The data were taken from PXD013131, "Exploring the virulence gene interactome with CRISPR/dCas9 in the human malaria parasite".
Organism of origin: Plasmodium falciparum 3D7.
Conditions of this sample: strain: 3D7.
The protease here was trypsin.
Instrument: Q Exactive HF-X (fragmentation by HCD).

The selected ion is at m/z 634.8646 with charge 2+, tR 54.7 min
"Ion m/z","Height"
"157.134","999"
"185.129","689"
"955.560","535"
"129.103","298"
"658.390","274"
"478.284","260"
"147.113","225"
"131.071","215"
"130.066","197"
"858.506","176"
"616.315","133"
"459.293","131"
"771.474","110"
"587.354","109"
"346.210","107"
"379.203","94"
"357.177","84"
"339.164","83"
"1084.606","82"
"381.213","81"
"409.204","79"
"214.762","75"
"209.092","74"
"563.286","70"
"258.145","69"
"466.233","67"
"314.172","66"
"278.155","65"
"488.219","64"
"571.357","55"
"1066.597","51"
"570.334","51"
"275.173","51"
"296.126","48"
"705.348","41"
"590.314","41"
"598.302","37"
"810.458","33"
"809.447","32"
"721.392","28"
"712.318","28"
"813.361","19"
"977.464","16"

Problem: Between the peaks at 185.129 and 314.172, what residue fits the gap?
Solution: The observed gap, 129.043, agrees with the residue mass of glutamate (E), 129.043.

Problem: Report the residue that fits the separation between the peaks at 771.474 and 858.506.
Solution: With a residue mass of 87.032, serine (S) matches the gap of 87.032.

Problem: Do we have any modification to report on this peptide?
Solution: Negative.

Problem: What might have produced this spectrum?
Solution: AIEPSLAQLAQK, 99%

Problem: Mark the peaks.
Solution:
a2+ 157.13
b2+ 185.13
y9+ 955.56
y1-H2O+ 129.10
y6+ 658.39
y9++ 478.28
y1+ 147.11
y8+ 858.51
y4+ 459.29
y7+ 771.47
y5+ 587.35
y3+ 346.21
y10+ 1084.61
y2-NH3+ 258.15
b3+ 314.17
y10-H2O+ 1066.60
y2+ 275.17

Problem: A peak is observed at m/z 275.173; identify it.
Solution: The ion at m/z 275.173 is y2+, corresponding to the last 2 residues (QK), charge 1+.

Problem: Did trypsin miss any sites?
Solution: None were missed.

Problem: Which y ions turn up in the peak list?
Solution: y1, y2, y3, y4, y5, y6, y7, y8, y9 and y10.

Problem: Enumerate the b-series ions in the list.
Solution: b2 and b3.